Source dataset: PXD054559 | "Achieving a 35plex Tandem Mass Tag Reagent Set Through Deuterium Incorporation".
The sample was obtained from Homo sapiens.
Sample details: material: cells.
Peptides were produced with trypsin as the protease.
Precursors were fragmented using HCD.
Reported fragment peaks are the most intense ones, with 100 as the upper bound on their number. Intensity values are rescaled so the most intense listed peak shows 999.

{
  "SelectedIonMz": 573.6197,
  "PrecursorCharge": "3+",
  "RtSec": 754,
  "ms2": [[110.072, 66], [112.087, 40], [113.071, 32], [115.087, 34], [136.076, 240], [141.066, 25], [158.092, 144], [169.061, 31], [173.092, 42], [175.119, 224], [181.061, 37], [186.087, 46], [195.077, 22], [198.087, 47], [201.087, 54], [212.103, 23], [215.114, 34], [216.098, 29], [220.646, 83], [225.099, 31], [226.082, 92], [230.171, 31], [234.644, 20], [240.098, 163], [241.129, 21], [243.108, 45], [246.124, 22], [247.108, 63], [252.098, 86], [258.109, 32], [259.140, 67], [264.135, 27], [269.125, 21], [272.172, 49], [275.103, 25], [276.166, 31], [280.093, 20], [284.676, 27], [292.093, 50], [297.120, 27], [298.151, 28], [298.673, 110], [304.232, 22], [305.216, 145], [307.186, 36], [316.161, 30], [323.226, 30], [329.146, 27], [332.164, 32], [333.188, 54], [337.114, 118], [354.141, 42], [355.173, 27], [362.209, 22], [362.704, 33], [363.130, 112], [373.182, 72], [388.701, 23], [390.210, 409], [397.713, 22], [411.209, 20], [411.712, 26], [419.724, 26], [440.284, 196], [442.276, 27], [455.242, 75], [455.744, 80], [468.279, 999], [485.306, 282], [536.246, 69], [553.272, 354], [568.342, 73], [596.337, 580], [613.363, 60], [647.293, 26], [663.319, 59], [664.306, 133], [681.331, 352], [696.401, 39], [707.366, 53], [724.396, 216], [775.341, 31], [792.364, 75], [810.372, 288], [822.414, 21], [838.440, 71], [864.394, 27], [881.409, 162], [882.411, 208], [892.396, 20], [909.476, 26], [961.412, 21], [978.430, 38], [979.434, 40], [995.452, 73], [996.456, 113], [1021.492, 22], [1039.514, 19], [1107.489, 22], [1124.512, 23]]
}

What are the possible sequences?
(tmtpro)-YQQNAEQYGGTR
How sure: almost certain
Close rivals: -

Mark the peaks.
ion	m/z
immonium R-NH3	112.087
immonium Y	136.076
y1-NH3	158.092
int. AE-CO	173.092
y1	175.119
int. NA	186.087
int. GGT-H2O	198.087
int. AE	201.087
int. QN-CO	215.114
int. GGT	216.098
int. EQ-H2O	240.098
int. QN	243.108
int. EQ	258.109
y2-NH3	259.140
y2	276.166
cleaved tag	305.216
y3-NH3	316.161
int. AEQ	329.146
y6-H2O 2+	332.164
y3	333.188
y4-NH3	373.182
y4	390.210
a1	440.284
b1	468.279
y5-NH3	536.246
y5	553.272
a2	568.342
b2	596.337
y6-H2O	663.319
y6-NH3	664.306
y6	681.331
a3	696.401
b3-NH3	707.366
b3	724.396
y7-H2O	792.364
y7	810.372
b4	838.440
y8	881.409
b5	909.476
y9-NH3	978.430
y9-NH3 13C	979.434
y9	995.452
b6-NH3	1021.492

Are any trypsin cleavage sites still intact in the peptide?
No missed cleavages.